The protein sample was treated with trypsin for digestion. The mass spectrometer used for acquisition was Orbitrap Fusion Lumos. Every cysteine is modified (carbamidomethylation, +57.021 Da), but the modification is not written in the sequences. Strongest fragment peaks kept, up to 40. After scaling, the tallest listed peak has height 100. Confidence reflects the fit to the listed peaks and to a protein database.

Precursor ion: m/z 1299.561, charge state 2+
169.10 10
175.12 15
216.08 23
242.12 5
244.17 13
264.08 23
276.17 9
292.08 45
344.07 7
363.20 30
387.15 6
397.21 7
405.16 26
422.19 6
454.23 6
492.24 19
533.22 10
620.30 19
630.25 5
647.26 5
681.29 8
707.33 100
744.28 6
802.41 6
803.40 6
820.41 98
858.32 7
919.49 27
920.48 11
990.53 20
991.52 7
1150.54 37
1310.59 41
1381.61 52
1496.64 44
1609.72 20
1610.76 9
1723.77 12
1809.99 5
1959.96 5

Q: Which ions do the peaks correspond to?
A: 175.12 y1, 276.17 y2, 363.20 y3, 492.24 y4, 620.30 y5, 707.33 y6, 820.41 y7, 919.49 y8, 990.53 y9, 1150.54 y10, 1310.59 y11, 1381.61 y12, 1496.64 y13, 1609.72 y14, 1723.77 y15, 292.08 b2, 405.16 b3, 533.22 b4, 647.26 b5, 802.41 y7-H2O, 803.40 y7-NH3, 387.15 b3-H2O, 630.25 b5-NH3, 744.28 b6-NH3, 858.32 b7-NH3, 264.08 a2

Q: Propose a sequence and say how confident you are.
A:
1) CMLQNNNNLDACCAVLSQESTR | 0.99

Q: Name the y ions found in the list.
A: y1, y2, y3, y4, y5, y6, y7, y8, y9, y10, y11, y12, y13, y14 and y15.

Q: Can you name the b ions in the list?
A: b2, b3, b4 and b5.

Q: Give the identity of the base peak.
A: m/z: 707.33 | Ion: y6 | Description: the last 6 residues (SQESTR), charge 1+